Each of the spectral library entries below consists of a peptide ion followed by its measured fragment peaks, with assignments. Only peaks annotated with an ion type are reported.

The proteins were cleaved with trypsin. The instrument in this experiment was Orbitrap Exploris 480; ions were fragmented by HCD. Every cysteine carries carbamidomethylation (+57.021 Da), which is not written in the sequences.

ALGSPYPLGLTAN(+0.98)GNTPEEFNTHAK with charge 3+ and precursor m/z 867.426
• (110.071,5) "H immonium"
• (129.102,5) "y1-18"
• (136.075,8) "Y immonium"
• (145.061,12) "int. GS"
• (147.112,7) "y1"
• (157.134,76) "a2"
• (185.128,57) "b2"
• (199.106,5) "int. TP"
• (218.147,7) "y2"
• (227.101,6) "int. PE"
• (233.129,24) "int. PY-28"
• (242.148,25) "b3"
• (261.123,17) "int. PY"
• (268.163,6) "int. PLG"
• (301.187,11) "a4"
• (311.167,10) "b4-18"
• (329.181,28) "b4"
• (355.205,7) "y3"
• (536.757,35) "y9^2+"
• (570.290,10) "y5"
• (571.287,14) "b6-18"
• (589.301,14) "b6"
• (717.373,14) "y6"
• (846.415,13) "y7"
• (901.408,7) "y17^2+"
• (969.531,5) "b10"
• (975.450,11) "y8"
• (997.980,14) "y19-17^2+"
• (1006.489,33) "y19^2+"
• (1072.508,100) "y9"
• (1128.019,9) "y21-17^2+"
• (1136.554,24) "y21^2+"
• (1173.559,11) "y10"
• (1200.041,5) "y23-17^2+"
• (1208.550,7) "y23^2+"
• (1344.602,16) "y12"
• (1530.652,8) "y14"
• (1631.722,11) "y15"
Est. probability: 95%